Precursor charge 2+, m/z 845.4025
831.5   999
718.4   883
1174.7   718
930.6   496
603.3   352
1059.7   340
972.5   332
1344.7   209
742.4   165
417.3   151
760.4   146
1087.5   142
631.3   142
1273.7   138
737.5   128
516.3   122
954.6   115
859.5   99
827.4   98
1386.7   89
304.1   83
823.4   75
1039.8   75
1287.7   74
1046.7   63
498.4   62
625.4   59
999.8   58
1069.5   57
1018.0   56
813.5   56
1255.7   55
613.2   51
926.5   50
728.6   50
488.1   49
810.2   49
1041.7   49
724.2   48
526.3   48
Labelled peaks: 304.1 (y2), 417.3 (y3), 498.4 (b5-H2O), 516.3 (b5), 603.3 (y4), 613.2 (b6-H2O), 631.3 (b6), 718.4 (y5), 728.6 (y12-H2O++), 737.5 (y12++), 742.4 (b7-H2O), 760.4 (b7), 813.5 (y6-H2O), 831.5 (y6), 859.5 (b8), 930.6 (y7), 954.6 (b9-H2O), 972.5 (b9), 1059.7 (y8), 1069.5 (b10-H2O), 1087.5 (b10), 1174.7 (y9), 1255.7 (b11-H2O), 1273.7 (b11), 1287.7 (y10), 1344.7 (y11), 1386.7 (b12)
Possible sequences:
1. TDEGLDEVIDWIER - confident, 99%
Mods: none
Molecular formula: C73H112N18O28
Calculated monoisotopic mass: 1688.7893 Da
Share of listed intensity explained: 89%
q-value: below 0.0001
Neutral mass: 1688.790 Da
Stretches of unproven order: T1-D2, E13-R14

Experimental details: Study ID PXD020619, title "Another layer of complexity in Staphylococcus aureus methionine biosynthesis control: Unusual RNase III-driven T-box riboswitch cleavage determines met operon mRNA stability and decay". Species: Staphylococcus aureus subsp. aureus str. Newman. Digested with trypsin. Method used for fragmentation: CID. Fragment tolerance: 0.5 m/z.